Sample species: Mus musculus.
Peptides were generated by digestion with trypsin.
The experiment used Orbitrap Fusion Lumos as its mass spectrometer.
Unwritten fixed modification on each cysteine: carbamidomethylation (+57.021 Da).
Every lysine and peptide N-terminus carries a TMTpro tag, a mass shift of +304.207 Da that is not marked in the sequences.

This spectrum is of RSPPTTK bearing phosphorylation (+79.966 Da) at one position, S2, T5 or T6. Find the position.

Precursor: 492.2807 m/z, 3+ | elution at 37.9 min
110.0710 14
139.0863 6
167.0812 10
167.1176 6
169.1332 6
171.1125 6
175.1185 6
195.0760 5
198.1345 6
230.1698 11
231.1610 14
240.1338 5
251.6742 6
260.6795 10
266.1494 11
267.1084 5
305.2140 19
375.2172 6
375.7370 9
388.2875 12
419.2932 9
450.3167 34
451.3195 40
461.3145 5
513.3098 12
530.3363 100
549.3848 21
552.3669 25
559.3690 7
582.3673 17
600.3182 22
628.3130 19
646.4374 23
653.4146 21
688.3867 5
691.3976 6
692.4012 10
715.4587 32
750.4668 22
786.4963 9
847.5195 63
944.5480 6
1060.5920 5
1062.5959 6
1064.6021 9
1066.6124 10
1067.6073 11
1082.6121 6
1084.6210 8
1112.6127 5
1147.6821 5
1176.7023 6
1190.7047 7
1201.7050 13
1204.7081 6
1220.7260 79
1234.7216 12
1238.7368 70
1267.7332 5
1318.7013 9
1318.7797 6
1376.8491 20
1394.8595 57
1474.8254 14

The position is S2, as in RS[+79.9663]PPTTK. Checked against y3+ at 653.4146, y4+ at 750.4668 and y5+ at 847.5195: S2 fits, no fit for T5. Evidence: y2+ at 552.3669, y4+ at 750.4668 and y5+ at 847.5195. Fits S2. Does not fit T6.

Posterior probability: 0.99
Explained peaks: b1++ at 231.1610, cleaved tag at 305.2140, y4++ at 375.7370, y1+ at 451.3195, b1+ at 461.3145, b2-H3PO4+ at 530.3363, y2+ at 552.3669, a2+ at 600.3182, b2+ at 628.3130, y3+ at 653.4146, y4+ at 750.4668, y5+ at 847.5195, p+ at 1474.8254